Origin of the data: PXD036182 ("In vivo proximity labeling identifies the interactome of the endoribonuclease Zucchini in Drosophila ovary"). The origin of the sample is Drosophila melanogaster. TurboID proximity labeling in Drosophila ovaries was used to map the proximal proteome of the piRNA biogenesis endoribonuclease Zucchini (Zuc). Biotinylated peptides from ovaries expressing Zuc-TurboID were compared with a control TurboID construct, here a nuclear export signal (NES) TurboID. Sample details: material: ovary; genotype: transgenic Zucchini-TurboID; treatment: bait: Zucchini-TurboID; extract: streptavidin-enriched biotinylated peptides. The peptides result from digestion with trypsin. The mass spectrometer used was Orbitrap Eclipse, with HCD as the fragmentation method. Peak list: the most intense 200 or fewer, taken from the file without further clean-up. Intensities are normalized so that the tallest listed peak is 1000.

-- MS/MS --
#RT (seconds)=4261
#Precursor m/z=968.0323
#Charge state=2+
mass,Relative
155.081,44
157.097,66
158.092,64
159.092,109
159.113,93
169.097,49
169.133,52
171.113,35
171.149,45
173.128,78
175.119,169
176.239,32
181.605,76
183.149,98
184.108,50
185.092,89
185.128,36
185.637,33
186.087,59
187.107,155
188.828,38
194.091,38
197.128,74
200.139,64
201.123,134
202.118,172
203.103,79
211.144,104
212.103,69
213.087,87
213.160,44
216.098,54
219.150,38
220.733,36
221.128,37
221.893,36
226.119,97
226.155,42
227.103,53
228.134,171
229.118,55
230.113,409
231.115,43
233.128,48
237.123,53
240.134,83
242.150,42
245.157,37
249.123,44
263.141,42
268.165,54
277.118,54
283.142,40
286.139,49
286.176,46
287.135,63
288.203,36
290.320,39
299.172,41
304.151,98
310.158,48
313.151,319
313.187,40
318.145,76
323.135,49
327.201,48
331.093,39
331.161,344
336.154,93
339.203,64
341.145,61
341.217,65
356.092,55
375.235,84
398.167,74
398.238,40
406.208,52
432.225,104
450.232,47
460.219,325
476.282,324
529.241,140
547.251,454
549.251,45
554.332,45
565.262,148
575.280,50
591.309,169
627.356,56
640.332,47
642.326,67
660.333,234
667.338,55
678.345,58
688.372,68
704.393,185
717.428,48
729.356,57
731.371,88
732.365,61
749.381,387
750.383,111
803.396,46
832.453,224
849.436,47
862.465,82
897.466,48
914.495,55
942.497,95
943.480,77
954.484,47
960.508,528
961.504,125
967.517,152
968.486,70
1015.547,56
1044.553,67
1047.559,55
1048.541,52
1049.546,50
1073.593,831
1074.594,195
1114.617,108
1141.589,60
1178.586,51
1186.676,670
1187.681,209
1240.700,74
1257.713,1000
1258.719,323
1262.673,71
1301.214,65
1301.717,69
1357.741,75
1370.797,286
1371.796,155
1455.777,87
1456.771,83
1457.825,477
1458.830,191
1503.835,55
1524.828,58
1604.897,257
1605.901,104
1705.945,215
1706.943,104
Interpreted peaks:
- 175.12: y1 +R
- 288.20: y2 +I
- 375.24: y3 +S
- 476.28: y4 +T
- 591.31: y5 +D
- 704.39: y6 +I
- 832.45: y7 +Q
- 960.51: y8 +Q
- 1073.59: y9 +L
- 1186.68: y10 +I
- 1257.71: y11 +A
- 1370.80: y12 +I
- 1457.83: y13 +S
- 1604.90: y14 +F
- 1705.95: y15 +T
- 230.11: b2 +(+57.02)-TA
- 331.16: b3 +T
- 565.26: b5 +FS
- 678.35: b6 +I
- 749.38: b7 +A
- 862.47: b8 +I
- 158.09: y1-NH3
- 942.50: y8-H2O
- 943.48: y8-NH3
- 212.10: b2-H2O
- 313.15: b3-H2O
- 460.22: b4-H2O
- 547.25: b5-H2O
- 660.33: b6-H2O
- 731.37: b7-H2O
- 202.12: a2
- 173.13: internal SI-CO
- 185.13: internal IA
- 201.12: internal SI
- 221.13: internal TF-CO
- 229.12: internal ID
- 242.15: internal LQ
- 249.12: internal TF
- 318.15: internal TFS-H2O
- 336.15: internal TFS
- 231.12: b2 13C
- 750.38: b7 13C
- 961.50: y8 13C
- 1074.59: y9 13C
- 1187.68: y10 13C
- 1258.72: y11 13C
- 1371.80: y12 13C
- 1458.83: y13 13C
- 1605.90: y14 13C
- 1706.94: y15 13C
Hits:
* (+57.02)-TATFSIAILQQIDTSIR (60%)
Neutral mass: 1934.050 Da